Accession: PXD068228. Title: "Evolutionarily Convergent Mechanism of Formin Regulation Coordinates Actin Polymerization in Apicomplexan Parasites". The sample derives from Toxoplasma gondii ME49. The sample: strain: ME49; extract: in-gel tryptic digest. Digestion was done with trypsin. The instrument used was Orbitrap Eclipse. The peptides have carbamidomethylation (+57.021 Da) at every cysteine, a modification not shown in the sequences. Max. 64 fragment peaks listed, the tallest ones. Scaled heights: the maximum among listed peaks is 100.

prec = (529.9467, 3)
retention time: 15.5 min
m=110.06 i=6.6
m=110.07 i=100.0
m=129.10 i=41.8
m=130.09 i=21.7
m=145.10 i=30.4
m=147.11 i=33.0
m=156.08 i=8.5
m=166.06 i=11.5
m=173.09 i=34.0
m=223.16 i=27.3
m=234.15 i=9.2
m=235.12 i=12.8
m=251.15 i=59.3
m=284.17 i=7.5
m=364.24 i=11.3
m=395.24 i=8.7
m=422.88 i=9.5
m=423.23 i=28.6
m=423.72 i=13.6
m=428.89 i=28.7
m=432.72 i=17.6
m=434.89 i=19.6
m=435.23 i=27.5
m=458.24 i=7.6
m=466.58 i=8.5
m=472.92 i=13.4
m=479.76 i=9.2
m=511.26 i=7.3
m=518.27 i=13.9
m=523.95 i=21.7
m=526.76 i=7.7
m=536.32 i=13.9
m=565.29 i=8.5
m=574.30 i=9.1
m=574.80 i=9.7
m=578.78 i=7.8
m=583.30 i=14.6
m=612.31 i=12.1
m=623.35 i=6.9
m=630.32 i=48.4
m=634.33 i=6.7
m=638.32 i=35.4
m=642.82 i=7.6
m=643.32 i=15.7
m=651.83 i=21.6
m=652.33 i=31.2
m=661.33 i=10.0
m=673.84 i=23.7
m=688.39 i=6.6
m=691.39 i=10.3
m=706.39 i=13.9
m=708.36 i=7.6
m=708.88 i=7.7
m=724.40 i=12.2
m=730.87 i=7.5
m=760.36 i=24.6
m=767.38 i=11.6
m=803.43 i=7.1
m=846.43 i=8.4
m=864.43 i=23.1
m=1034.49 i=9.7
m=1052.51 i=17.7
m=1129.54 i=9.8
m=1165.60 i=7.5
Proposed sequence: TAIHLSTPHTASSHK [very high, 99%]
Precursor mass error: +1.1 ppm
Backbone bonds with an ion: 11 of 14
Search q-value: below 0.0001
Protein: protein-serine/threonine phosphatase (PP2CHN, S8F9U5)
Protein's organism: Toxoplasma gondii
Peak assignments: 110.07 -> H immonium; 129.10 -> y1-H2O; 130.09 -> y1-NH3; 145.10 -> a2; 147.11 -> y1; 173.09 -> b2; 223.16 -> int. IH-CO; 235.12 -> int. PH; 251.15 -> int. IH; 284.17 -> y2; 364.24 -> int. IHL; 395.24 -> a4; 423.23 -> b4; 423.72 -> y8-H2O^2+; 432.72 -> y8^2+; 434.89 -> y12^3+; 435.23 -> y12^3+ 13C; 458.24 -> y4; 479.76 -> b9^2+; 511.26 -> y5-H2O; 523.95 -> precursor-H2O^3+; 526.76 -> y10^2+; 536.32 -> b5; 574.30 -> y11-H2O^2+; 574.80 -> y11-NH3^2+; 583.30 -> y11^2+; 612.31 -> y6-H2O; 623.35 -> b6; 630.32 -> y6; 642.82 -> y12-H2O^2+; 643.32 -> y12-NH3^2+; 651.83 -> y12^2+; 652.33 -> y12^2+ 13C; 706.39 -> b7-H2O; 708.36 -> y13^2+; 724.40 -> b7; 767.38 -> y7; 803.43 -> b8-H2O; 846.43 -> y8-H2O; 864.43 -> y8; 1034.49 -> y10-H2O; 1052.51 -> y10; 1165.60 -> y11